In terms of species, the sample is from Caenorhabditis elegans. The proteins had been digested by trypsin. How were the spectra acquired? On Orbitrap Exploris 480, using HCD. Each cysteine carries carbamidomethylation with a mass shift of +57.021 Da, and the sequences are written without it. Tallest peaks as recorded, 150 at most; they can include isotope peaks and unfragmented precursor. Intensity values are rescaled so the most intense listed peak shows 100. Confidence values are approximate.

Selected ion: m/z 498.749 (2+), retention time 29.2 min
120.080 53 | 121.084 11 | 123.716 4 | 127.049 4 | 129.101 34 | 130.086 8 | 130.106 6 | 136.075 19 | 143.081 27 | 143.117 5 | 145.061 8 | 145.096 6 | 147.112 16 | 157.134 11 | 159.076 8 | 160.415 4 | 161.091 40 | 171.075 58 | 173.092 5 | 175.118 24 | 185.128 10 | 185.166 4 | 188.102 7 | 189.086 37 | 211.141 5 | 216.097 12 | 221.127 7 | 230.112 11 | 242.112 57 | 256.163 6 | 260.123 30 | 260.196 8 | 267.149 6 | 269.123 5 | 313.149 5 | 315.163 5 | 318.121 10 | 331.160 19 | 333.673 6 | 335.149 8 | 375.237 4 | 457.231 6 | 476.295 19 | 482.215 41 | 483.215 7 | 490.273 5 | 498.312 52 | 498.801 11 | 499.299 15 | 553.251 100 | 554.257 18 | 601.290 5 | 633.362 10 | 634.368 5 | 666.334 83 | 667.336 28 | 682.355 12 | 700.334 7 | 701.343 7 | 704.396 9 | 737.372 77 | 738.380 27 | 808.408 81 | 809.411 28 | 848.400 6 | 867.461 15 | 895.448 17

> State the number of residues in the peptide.
The peptide is 9 residues long.

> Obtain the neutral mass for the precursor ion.
995.483 Da, the result of (m/z minus 1.00728) times 2.

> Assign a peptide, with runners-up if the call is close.
TSAALAFCR
Est. probability: 99%

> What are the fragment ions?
{"175.118": "y1", "335.149": "y2", "482.215": "y3", "553.251": "y4", "666.334": "y5", "333.673": "y5²⁺", "737.372": "y6", "808.408": "y7", "895.448": "y8", "189.086": "b2", "260.123": "b3", "331.160": "b4", "318.121": "y2-NH3", "171.075": "b2-H2O", "242.112": "b3-H2O", "313.149": "b4-H2O", "161.091": "a2", "143.081": "internal-AA", "157.134": "internal-AL-CO", "159.076": "internal-SA", "185.128": "internal-AL", "230.112": "internal-SAA", "256.163": "internal-AAL", "120.080": "immonium F", "121.084": "immonium F 13C", "483.215": "y3 13C", "554.257": "y4 13C", "667.336": "y5 13C", "738.380": "y6 13C", "809.411": "y7 13C"}

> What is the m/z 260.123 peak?
You are looking at b3 at m/z 260.123, which corresponds to the first 3 residues (TSA), charge 1+.

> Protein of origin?
Replication factor C subunit 4 (rfc-4, P53016), residues 62 to 70.

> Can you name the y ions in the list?
y1, y2, y3, y4, y5, y6, y7 and y8.